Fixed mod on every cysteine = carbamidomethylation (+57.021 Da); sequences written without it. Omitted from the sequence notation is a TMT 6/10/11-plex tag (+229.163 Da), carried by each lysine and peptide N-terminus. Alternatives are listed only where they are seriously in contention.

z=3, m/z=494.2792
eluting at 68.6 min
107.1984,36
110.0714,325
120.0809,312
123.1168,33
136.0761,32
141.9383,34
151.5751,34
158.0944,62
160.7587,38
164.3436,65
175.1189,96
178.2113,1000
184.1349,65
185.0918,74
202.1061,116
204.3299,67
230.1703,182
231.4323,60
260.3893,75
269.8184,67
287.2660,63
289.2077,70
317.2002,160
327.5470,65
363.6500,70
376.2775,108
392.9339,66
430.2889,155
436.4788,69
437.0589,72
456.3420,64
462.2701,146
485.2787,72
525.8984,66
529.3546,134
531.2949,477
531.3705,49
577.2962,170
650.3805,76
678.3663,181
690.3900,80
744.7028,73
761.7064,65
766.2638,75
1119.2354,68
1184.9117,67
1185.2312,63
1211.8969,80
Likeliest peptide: SVDFLLDSSLR
Assignment confidence: near certain
Calculated mass: 1479.8136 Da; Backbone bonds with an ion: 7 of 10; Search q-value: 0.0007; Order not fixed by the main ion series: V2-D3, S8-L10
Assignments: 175.1189 y1 +R, 462.2701 y4 +SSL, 577.2962 y5 +D, 690.3900 y6 +L, 317.2002 b1 +S, 531.2949 b3 +VD, 678.3663 b4 +F, 158.0944 y1-NH3, 289.2077 a1, 120.0809 immonium F, 230.1703 cleaved tag

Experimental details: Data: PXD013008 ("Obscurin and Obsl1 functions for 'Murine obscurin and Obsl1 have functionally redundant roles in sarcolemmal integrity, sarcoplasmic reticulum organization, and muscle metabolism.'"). The sample was prepared from Mus musculus. Experimental condition: run type: fraction series; material: tibialis anterior muscle. Protease: trypsin. Measured on LTQ Orbitrap Elite (HCD).